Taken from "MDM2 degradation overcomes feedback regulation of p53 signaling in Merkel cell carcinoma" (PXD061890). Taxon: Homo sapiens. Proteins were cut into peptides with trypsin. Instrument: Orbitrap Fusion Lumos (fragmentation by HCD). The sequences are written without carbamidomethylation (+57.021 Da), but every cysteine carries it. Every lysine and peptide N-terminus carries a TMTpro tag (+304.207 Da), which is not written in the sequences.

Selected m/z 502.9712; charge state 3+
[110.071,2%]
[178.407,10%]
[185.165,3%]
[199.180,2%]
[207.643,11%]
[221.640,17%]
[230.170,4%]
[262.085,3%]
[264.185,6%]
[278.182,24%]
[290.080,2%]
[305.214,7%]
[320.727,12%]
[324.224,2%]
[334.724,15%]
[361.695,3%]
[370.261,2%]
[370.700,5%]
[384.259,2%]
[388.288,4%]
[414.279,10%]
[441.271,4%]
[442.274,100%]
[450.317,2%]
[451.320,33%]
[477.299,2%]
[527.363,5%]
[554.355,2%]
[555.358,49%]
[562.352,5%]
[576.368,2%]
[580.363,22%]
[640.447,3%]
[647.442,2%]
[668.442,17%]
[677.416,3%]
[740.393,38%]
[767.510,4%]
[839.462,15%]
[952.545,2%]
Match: HLLVCEK (confidence 99%)
Modifications: only the fixed ones
Calculated mass: 1505.8885 Da
Protein: Ribonuclease P protein subunit p40 (RPP40, O75818)
Protein positions: 13-19
Protein's organism: Homo sapiens
Residues whose order the peaks leave open: none
Matched peaks: 110.071 [Imm-H], 221.640 [b1²⁺], 262.085 [int(CE-CO)], 278.182 [b2²⁺], 290.080 [int(CE)], 305.214 [whole tag], 334.724 [b3²⁺], 361.695 [y3-H2O²⁺], 370.700 [y3²⁺], 384.259 [b4²⁺], 414.279 [a1], 442.274 [b1], 451.320 [y1], 527.363 [a2], 555.358 [b2], 562.352 [y2-H2O], 580.363 [y2], 640.447 [a3], 668.442 [b3], 740.393 [y3], 767.510 [b4], 839.462 [y4], 952.545 [y5]